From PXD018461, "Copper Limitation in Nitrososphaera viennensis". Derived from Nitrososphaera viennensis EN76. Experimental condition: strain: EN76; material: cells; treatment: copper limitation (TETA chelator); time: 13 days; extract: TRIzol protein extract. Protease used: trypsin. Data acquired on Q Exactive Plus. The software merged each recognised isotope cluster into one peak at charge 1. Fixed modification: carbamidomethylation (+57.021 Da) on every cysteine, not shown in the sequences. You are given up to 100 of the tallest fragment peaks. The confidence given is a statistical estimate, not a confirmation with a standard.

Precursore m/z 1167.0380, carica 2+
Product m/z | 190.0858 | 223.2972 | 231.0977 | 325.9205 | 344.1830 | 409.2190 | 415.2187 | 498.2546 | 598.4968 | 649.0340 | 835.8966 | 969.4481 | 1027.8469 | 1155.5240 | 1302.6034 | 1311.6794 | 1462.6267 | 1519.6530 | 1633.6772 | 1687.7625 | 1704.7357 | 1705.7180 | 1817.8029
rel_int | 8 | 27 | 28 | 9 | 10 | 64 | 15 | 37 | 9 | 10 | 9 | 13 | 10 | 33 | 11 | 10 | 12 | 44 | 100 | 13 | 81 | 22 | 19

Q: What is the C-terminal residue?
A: That is arginine (R).

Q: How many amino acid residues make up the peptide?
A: Residues: 20.

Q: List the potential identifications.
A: TEIATLANGCFWCSEAIFSR, 99%

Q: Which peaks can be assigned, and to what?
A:
ion	m/z
y3+	409.2190
y8+	969.4481
y9+	1155.5240
y10+	1302.6034
y11+	1462.6267
y12+	1519.6530
y13+	1633.6772
y14+	1704.7357
y15+	1817.8029
b2+	231.0977
b3+	344.1830
b4+	415.2187
b5-H2O+	498.2546

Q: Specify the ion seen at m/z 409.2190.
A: The ion at m/z 409.2190 is y3+, corresponding to the last 3 residues (FSR), charge 1+.

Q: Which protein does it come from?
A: Peptide methionine sulfoxide reductase MsrA (msrA, A0A060HLH1), residues 3 to 22.